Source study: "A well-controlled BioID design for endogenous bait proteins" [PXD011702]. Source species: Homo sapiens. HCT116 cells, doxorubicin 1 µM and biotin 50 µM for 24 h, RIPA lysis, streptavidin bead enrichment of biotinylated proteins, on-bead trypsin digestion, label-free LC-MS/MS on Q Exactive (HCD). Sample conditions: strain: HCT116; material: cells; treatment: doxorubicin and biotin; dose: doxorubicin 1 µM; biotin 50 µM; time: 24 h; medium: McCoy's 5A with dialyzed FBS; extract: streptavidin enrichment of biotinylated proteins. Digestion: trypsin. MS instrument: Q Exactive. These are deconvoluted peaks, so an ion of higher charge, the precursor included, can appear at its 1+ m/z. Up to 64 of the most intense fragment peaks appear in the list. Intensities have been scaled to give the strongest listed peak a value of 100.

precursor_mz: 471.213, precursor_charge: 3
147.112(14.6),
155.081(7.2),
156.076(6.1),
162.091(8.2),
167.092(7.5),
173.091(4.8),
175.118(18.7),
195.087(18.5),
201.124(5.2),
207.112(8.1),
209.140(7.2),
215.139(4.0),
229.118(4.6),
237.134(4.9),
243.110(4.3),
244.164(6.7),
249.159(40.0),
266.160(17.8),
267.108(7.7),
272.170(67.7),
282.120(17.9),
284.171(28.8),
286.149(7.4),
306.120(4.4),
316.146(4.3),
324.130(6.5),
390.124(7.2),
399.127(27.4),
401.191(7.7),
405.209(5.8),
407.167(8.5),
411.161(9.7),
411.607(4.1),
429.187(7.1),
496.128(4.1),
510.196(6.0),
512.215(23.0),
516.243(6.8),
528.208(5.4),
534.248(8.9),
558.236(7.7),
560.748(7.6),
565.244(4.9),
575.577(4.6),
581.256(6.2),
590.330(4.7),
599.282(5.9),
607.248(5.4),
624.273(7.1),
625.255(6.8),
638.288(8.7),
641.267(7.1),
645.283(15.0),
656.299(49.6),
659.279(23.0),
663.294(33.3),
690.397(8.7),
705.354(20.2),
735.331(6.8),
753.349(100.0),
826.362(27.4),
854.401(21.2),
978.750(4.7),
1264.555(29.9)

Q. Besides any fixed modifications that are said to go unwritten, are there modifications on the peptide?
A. No, nothing to report.

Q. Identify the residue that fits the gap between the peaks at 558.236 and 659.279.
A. The match is threonine (T): gap 101.043, residue mass 101.048.

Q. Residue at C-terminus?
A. K, that is, lysine.

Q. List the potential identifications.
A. FSGHETPGEGEHK
Probability: 0.99
Could also be: none close

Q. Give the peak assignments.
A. 147.11: y1, 207.11: y3²⁺, 266.16: y2-H2O, 282.12: internal SGH, 284.17: y2, 306.12: internal GHE-H2O, 324.13: internal GHE, 401.19: a4, 411.16: internal SGHE, 429.19: b4, 558.24: b5, 560.75: y10²⁺, 599.28: y5, 607.25: internal PGEGEH, 624.27: y12-NH3²⁺, 638.29: y6-H2O, 641.27: b6-H2O, 656.30: y6, 659.28: b6, 753.35: y7, 854.40: y8, 1264.56: y12

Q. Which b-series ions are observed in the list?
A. b4, b5 and b6.

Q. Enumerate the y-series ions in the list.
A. y1, y2, y3, y5, y6, y7, y8, y10 and y12.